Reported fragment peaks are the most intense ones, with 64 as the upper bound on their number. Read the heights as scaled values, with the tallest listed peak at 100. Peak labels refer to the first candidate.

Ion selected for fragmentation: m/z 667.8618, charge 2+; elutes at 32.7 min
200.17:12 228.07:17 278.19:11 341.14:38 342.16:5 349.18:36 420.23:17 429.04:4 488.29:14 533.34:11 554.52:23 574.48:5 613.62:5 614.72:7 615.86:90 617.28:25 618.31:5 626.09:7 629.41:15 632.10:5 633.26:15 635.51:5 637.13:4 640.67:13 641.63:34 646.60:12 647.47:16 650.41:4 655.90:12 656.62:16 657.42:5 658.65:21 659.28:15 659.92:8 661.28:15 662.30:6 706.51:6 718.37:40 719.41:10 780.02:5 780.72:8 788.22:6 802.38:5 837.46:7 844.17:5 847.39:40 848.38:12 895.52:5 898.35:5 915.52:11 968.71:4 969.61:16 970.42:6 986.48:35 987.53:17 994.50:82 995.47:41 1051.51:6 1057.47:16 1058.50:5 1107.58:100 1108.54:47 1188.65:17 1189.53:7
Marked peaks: [(278.19, "y2"), (349.18, "y3"), (420.23, "y4"), (533.34, "y5"), (661.28, "y6"), (718.37, "y7"), (847.39, "y8"), (994.50, "y9"), (1107.58, "y10"), (554.52, "y10²⁺"), (228.07, "b2"), (341.14, "b3"), (488.29, "b4"), (617.28, "b5"), (802.38, "b7"), (915.52, "b8"), (986.48, "b9"), (1057.47, "b10"), (1188.65, "b11"), (898.35, "b8-NH3"), (200.17, "a2"), (658.65, "p-H2O²⁺"), (618.31, "b5 isotope"), (662.30, "y6 isotope"), (719.41, "y7 isotope"), (848.38, "y8 isotope"), (987.53, "b9 isotope"), (995.47, "y9 isotope"), (1058.50, "b10 isotope"), (1108.54, "y10 isotope"), (1189.53, "b11 isotope")]
Assignment: NILFEGQLAAMK
How sure: very strong
PTMs: none; Monoisotopic mass: 1333.7064 Da; Explained intensity: 66%; Cleavages seen: 10 of 11; From protein: Adenylosuccinate synthetase (purA, A0AAC9QTB4); Position in protein: 212-223; Residues whose order the peaks leave open: N1-I2

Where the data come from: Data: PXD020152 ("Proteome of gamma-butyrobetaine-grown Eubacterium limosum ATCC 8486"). The sample comes from Eubacterium limosum. The sample: strain: ATCC 8486; genome: CP019962.1; material: cells; treatment: gamma-butyrobetaine as growth substrate; dose: 50 mM; medium: defined anaerobic low salt medium. Digestion of the proteins employed trypsin. The peptides were measured on Orbitrap Fusion. Fragments were measured at unit resolution, so match them within 0.5 m/z.